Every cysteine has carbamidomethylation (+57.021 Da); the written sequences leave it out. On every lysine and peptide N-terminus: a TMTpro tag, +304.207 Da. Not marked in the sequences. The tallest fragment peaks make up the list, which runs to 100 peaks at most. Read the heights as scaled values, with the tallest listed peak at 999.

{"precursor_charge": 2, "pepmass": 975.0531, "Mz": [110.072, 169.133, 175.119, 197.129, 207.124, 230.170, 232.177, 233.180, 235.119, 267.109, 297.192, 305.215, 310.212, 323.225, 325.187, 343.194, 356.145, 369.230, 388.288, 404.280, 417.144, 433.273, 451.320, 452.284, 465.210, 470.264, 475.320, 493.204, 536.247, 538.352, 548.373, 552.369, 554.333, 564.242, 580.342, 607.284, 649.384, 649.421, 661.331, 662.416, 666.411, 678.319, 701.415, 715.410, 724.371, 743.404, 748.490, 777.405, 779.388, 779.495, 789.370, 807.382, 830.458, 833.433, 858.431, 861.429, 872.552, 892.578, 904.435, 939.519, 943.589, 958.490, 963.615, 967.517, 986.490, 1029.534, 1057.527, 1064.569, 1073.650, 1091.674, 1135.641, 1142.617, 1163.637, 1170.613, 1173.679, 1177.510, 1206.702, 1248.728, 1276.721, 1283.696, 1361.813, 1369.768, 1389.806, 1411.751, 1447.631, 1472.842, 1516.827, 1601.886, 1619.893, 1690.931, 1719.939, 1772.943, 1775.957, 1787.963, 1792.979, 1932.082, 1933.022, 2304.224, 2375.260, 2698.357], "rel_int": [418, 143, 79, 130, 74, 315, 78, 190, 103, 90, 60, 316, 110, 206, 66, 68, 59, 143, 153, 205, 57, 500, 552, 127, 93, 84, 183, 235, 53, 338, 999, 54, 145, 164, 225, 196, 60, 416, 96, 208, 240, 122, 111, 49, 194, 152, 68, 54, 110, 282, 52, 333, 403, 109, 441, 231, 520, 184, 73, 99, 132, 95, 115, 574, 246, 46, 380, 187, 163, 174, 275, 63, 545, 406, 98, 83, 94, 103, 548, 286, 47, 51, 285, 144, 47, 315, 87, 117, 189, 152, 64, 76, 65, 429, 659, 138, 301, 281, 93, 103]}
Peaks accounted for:
451.320,y(1) +K
538.352,y(2) +S
666.411,y(3) +Q
779.495,y(4) +L
892.578,y(5) +L
963.615,y(6) +A
1091.674,y(7) +Q
1206.702,y(8) +D
1369.768,y(9) +Y
1516.827,y(10) +F
433.273,b(1) +Q
580.342,b(2) +F
743.404,b(3) +Y
858.431,b(4) +D
986.490,b(5) +Q
1057.527,b(6) +A
1170.613,b(7) +L
1283.696,b(8) +L
1411.751,b(9) +Q
649.384,y(3)-NH3
715.410,a(3)
958.490,a(5)
1029.534,a(6)
1142.617,a(7)
305.215,cleaved tag
Best hit: QFYDQALLQSK [99%]
PTMs: only the fixed ones
Theoretical neutral mass: 1948.0915 Da
Matched intensity: 28%
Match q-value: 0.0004
Protein match: Tetraspanin (CD81, A0A9F2N2J8)
Taxon: Python bivittatus
Observed mass: 1948.092 Da
Order taken from the database: none

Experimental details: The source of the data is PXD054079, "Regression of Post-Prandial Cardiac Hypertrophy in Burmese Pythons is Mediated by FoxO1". The sample was taken from Python bivittatus. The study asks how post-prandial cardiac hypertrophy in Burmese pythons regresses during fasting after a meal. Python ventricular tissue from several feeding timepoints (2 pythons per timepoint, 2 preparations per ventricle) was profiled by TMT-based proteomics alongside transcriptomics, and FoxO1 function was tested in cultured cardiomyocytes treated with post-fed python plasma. The digest was prepared with trypsin. The peptides were measured on Q Exactive HF-X. Fragments with a clear isotope pattern were recalculated as singly charged ions.